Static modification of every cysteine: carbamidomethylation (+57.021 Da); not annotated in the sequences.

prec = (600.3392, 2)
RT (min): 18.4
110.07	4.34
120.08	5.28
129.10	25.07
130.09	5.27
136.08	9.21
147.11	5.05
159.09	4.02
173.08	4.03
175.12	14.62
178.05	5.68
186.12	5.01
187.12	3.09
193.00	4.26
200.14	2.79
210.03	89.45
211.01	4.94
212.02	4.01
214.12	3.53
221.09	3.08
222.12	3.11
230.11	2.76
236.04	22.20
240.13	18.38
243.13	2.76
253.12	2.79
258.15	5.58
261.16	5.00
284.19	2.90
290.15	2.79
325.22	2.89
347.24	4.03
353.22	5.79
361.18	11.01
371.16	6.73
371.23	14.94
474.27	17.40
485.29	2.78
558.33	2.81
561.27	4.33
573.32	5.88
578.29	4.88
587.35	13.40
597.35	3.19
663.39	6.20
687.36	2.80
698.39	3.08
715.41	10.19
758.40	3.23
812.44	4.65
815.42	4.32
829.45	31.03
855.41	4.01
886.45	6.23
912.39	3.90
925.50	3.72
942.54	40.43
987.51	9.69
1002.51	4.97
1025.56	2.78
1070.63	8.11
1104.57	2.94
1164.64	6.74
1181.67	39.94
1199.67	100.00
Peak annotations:
175.12	y1 +R
290.15	y2 +D
361.18	y3 +A
474.27	y4 +L
587.35	y5 +I
715.41	y6 +Q
829.45	y7 +N
942.54	y8 +L
1070.63	y9 +K
258.15	b2 +EK
371.23	b3 +L
1025.56	b9
698.39	y6-NH3
925.50	y8-NH3
240.13	b2-H2O
353.22	b3-H2O
1199.67	parent
Matches:
1. EKLNQILADR: 99%
Modified residues: none
Elemental formula: C51H90N16O17
Calculated mass: 1198.6670 Da
Mass error: -2.6 ppm
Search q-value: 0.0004
Species: Bacillus thuringiensis
Neutral mass: 1198.664 Da
Stretches of unproven order: none
Probably mixed in: NVTAGANPMGLR (2+), giving b2 214.12, y5 573.32, y6 687.36, y7 758.40, y8 815.42, y9 886.45, y10 987.51

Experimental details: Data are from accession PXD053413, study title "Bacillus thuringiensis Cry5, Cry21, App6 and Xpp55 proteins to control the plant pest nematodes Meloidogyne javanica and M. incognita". The sample was obtained from Bacillus thuringiensis. Enzyme used for proteolysis: trypsin. MS/MS acquired on TripleTOF 6600.